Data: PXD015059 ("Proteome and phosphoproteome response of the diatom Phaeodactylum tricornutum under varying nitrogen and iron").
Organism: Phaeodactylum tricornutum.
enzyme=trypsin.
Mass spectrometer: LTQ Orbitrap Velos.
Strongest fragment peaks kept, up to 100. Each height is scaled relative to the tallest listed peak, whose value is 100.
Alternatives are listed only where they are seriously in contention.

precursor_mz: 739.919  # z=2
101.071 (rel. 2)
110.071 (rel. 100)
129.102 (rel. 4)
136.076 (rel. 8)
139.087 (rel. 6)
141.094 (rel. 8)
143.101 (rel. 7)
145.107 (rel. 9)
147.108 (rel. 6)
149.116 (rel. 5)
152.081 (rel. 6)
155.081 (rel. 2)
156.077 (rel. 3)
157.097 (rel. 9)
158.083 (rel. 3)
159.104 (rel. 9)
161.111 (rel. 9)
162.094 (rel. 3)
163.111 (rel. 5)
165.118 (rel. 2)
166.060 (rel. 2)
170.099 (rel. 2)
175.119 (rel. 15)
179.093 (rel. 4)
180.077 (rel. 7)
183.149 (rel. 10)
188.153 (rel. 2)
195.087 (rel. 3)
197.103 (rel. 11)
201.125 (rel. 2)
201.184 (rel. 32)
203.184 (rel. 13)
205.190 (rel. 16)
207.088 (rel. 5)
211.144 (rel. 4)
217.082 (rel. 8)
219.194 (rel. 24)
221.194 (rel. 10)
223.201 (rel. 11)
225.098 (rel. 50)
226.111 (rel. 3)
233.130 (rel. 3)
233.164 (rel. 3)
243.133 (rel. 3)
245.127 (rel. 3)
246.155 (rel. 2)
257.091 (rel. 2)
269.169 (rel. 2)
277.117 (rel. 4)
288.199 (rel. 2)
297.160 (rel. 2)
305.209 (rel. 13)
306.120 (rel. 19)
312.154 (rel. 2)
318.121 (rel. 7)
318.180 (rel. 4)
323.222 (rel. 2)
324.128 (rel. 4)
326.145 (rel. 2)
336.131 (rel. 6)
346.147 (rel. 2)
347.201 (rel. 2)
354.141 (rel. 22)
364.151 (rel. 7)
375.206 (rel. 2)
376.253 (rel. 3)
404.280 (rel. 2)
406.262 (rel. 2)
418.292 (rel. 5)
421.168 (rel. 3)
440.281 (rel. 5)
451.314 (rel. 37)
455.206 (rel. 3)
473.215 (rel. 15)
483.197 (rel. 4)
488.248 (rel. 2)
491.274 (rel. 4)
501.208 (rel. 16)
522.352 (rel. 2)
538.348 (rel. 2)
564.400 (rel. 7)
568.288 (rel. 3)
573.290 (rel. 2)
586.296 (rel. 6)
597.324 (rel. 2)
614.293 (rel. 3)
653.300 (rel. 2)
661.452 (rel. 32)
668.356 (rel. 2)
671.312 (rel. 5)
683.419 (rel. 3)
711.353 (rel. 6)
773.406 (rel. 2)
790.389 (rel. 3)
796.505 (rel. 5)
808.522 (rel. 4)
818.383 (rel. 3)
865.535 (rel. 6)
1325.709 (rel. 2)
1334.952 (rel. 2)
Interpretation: HSEFIGFPIK[iTRAQ8plex]
Probability: 0.99
Modifications: an iTRAQ 8-plex tag on K10
Monoisotopic mass: 1477.8236 Da
Share of listed intensity explained: 49%
Backbone bonds with an ion: 8 of 9
Protein's organism: Phaeodactylum tricornutum
Observed mass: 1477.823 Da
Order not fixed by the main ion series: H1-S2
Interpreted peaks: Imm-H 110.07, int(PI-CO) 183.15, a2 197.10, b2-H2O 207.09, int(PI) 211.14, int(SE) 217.08, b2 225.10, int(FP) 245.13, int(EF) 277.12, int(FIG) 318.18, a3 326.15, b3-H2O 336.13, b3 354.14, int(SEF) 364.15, y1 451.31, a4 473.22, b4-H2O 483.20, b4 501.21, y2 564.40, a5 586.30, b5 614.29, b6-H2O 653.30, y3 661.45, b6 671.31, a7 790.39, y4 808.52, b7 818.38, y5 865.54